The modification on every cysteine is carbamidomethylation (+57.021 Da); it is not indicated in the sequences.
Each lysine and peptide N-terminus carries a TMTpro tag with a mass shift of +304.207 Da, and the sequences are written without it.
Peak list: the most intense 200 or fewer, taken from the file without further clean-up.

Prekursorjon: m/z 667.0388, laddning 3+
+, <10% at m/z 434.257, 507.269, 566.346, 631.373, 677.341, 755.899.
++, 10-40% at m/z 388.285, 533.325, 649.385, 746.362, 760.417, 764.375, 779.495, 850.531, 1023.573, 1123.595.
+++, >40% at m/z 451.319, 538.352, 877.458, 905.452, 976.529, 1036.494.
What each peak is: 434.257 (b1); 451.319 (y1); 533.325 (b2); 538.352 (y2); 649.385 (y3-NH3); 779.495 (y4); 850.531 (y5); 877.458 (a5); 905.452 (b5); 1036.494 (b6)
What it could be:
- EVDEQMLAIQSK [almost certain]
Modified residues: only the fixed ones; Formula: C74[13C]14H149N17[15N]4O28S; Error: -0.4 ppm; Explained intensity: 69%; Cleavages seen: 8 of 11; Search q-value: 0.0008

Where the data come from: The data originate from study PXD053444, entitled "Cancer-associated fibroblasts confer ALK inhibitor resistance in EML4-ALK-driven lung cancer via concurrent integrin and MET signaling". Sample source (organism): Homo sapiens. Sample conditions: run type: fraction series; extract: whole proteome (no phospho-enrichment); tmt channels: vehicle (DMSO) or ALK inhibitor (AL1), monoculture or coculture with fibroblasts, 4 replicates each; fraction: 11. The peptides come from proteins digested with trypsin. Tandem mass spectra were obtained on Q Exactive.